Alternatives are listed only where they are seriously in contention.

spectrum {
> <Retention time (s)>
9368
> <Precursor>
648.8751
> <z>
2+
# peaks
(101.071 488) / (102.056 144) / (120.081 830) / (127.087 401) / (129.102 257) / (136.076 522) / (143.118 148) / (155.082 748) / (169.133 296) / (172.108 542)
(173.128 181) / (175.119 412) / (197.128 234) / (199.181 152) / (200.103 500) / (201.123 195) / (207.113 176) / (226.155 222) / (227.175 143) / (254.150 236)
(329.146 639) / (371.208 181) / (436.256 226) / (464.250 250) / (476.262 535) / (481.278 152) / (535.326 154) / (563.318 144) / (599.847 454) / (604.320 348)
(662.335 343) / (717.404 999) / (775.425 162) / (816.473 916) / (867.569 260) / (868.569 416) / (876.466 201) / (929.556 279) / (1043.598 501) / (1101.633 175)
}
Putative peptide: GPVNLVIQPGFR - near certain
Modified residues: none
Precursor error: +0.5 ppm
Cleavages seen: 8 of 11
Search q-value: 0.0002
Neutral mass: 1295.736 Da
Order not shown by the fragments: G1-P2, P9-F11
Marked peaks:
y6 717.40
y7 816.47
imm(F) 120.08
b2 155.08
y4 476.26
y9 1043.60
imm(Q) 101.07
y1 175.12
a2 127.09
y5 604.32
internal PV-CO 169.13
y8 929.56
b5-NH3 464.25
b3 254.15
internal PV 197.13
a3 226.16
b5 481.28
b6-NH3 563.32

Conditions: Sample conditions: organism: Synechococcus; treatment: cyanophage infection. The sample was digested using trypsin. Fragmentation by HCD; spectra measured on Q Exactive.